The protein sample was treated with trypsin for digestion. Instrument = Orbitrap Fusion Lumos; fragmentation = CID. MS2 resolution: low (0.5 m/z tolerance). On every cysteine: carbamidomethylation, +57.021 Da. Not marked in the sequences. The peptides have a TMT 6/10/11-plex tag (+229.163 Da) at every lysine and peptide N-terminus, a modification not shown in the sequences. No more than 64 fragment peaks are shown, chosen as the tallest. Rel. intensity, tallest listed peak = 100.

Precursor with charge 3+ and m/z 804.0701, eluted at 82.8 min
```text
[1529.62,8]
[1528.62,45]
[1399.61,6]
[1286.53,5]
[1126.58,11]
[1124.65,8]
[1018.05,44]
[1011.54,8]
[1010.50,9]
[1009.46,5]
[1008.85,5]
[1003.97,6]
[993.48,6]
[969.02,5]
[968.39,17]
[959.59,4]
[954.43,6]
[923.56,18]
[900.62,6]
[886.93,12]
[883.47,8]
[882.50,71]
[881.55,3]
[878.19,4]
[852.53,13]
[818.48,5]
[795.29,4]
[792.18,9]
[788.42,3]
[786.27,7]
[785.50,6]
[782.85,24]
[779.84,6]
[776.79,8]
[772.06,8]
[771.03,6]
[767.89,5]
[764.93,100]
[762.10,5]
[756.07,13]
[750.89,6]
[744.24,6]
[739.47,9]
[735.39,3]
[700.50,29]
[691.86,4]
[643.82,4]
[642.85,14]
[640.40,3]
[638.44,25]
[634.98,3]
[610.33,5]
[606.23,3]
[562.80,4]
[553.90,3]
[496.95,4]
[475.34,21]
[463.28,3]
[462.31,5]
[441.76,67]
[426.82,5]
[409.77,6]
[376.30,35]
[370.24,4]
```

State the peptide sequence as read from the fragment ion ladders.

For precursor m/z 804.0701 and charge 3+: neutral mass 2409.188 Da.

y ions, from the C-terminus, starting at water plus a proton (19.018):
y1 376.30: +357.28 = K(+229.16)
y2 475.34: +99.04 = V
y3 638.44: +163.10 = Y
y4 785.50: +147.06 = a mass that would fit F, or M(+15.99)
y5 882.50: +97.00 = P
y7 1126.58: +244.08 = a gap consistent with D + E, or F + P, or L/I + M, or M(+15.99) + P
y8 1286.53: +159.95 = C(+57.02)
Remaining mass between the last y ion and MH+: 1123.67 = an unassigned stretch

Reading the b ions from the N-terminus, with a proton (1.007) as the start:
b? 640.40: +639.39 = an unassigned stretch
b? 739.47: +99.07 = V
b? 852.53: +113.06 = L/I
b? 923.56: +71.03 = A
b? 1010.50: +86.94 = S
b? 1124.65: +114.15 = N
b? 1399.61: +274.96 = a gap consistent with C(+57.02) + D, or F + Q, or M(+15.99) + Q
b? 1528.62: +129.01 = E

Across the two ladders, b 1399.61 to the complement of y 1126.58: 114.99 = D

These singly charged ions give only part of the sequence: [639.39 Da]VLASNCDEP[147.06 Da]YVK. L = Leu or Ile.

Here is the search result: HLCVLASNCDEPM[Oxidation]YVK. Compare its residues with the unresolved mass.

Gap 639.39 -> [TMT6plex]-HLC[Carbamidomethyl] (639.337)
Gap 147.06 -> M[Oxidation] (147.035)
Whole peptide: calculated 2409.190 Da, measured 2409.188.

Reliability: almost certain, 99%
Peak identities:
370.24: b4^2+
376.30: y1
426.82: b5^2+
441.76: y5^2+
475.34: y2
553.90: b8-18^2+
562.80: b8^2+
638.44: y3
640.40: b3
642.85: b9^2+
700.50: b10^2+
735.39: y10-18^2+
739.47: b4
756.07: b11-18^2+
764.93: b11^2+
779.84: y11^2+
785.50: y4
852.53: b5
882.50: y5
883.47: y5 M+1
886.93: b13^2+
923.56: b6
968.39: b14^2+
1010.50: b7
1018.05: b15^2+
1124.65: b8
1126.58: y7
1286.53: y8
1399.61: b10
1528.62: b11
1529.62: b11 M+1